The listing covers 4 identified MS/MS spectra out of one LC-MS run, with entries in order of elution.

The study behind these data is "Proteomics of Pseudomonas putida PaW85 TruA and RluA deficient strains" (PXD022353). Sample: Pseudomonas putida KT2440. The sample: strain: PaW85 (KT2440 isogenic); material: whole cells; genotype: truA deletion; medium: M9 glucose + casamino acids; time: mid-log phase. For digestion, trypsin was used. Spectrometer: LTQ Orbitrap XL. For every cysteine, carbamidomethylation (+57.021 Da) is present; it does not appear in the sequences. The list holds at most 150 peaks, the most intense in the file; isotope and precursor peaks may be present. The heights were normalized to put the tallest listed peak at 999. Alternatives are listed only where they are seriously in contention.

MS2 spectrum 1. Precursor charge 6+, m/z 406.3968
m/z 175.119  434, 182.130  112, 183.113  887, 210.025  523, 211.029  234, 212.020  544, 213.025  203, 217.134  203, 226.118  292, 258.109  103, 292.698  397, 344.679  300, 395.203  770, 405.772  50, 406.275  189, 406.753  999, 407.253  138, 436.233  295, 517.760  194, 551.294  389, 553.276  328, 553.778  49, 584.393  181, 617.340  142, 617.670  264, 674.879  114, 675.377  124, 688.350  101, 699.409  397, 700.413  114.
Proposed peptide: QVIDKPFEKPLLHTVHGVGYR
P(correct): 90%
Peak assignments: {"175.119": "y1", "344.679": "y6(2+)", "395.203": "y3", "551.294": "y5", "617.340": "y16(3+)", "617.670": "y16(3+)+i", "674.879": "y12(2+)", "675.377": "y12(2+)+i", "688.350": "y6"}

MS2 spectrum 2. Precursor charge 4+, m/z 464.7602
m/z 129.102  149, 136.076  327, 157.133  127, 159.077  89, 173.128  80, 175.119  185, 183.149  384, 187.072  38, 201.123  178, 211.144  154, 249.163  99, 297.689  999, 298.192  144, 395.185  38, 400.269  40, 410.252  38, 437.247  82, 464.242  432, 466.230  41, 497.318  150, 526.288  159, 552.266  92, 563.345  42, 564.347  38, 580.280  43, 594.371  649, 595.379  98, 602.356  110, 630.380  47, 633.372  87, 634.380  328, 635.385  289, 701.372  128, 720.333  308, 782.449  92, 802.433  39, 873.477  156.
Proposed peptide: AWHAASLPLSLDPPPKR
P(correct): 90%
Peak assignments: {"175.119": "y1", "249.163": "y4(2+)", "297.689": "y5(2+)", "298.192": "y5(2+)+i", "395.185": "b3", "400.269": "y3", "497.318": "y4", "526.288": "int(PLSLD)", "594.371": "y5", "595.379": "y5+i"}

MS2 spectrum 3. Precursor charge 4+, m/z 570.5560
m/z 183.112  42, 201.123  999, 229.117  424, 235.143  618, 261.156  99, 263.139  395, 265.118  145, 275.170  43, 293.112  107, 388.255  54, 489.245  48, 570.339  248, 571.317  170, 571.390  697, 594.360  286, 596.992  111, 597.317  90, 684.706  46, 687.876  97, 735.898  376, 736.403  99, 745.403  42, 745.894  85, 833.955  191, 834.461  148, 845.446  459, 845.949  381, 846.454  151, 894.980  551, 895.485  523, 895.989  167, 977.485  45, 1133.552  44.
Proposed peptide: VEYVVSLDKLGVHDVEHVGGK
P(correct): 90%
Peak assignments: {"201.123": "a2", "229.117": "b2", "235.143": "int(YV-CO)", "261.156": "y3", "263.139": "int(YV)", "265.118": "int(EY-CO)", "293.112": "int(EY)", "489.245": "y9(2+)", "596.992": "y17(3+)", "687.876": "y13(2+)", "745.403": "y14(2+)", "845.446": "y16(2+)", "845.949": "y16(2+)+i", "846.454": "y16(2+)+2i", "894.980": "y17(2+)", "895.485": "y17(2+)+i", "895.989": "y17(2+)+2i", "977.485": "y9", "1133.552": "y11"}

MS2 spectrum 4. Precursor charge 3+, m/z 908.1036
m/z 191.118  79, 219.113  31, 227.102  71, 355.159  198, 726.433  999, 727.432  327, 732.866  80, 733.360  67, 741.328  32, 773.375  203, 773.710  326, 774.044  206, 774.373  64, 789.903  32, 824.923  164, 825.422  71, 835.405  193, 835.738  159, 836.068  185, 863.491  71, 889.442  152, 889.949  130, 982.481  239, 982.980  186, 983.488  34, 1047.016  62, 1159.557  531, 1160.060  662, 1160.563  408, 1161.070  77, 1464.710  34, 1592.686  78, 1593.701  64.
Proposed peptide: AFWPEQWEAICAANNAHPPMILR
P(correct): 90%
Peak assignments: {"191.118": "a2", "219.113": "b2", "227.102": "int(PE)", "355.159": "int(PEQ)", "726.433": "y6", "727.432": "y6+i", "732.866": "y13(2+)", "741.328": "b6-H2O", "773.375": "y20(3+)", "773.710": "y20(3+)+i", "774.044": "y20(3+)+2i", "774.373": "y20(3+)+3i", "824.923": "y15(2+)", "825.422": "y15(2+)+i", "835.405": "y21(3+)", "835.738": "y21(3+)+i", "836.068": "y21(3+)+2i", "863.491": "y7", "889.442": "y16(2+)", "889.949": "y16(2+)+i", "982.481": "y17(2+)", "982.980": "y17(2+)+i", "983.488": "y17(2+)+2i", "1159.557": "y20(2+)", "1160.060": "y20(2+)+i", "1160.563": "y20(2+)+2i", "1161.070": "y20(2+)+3i", "1464.710": "y13"}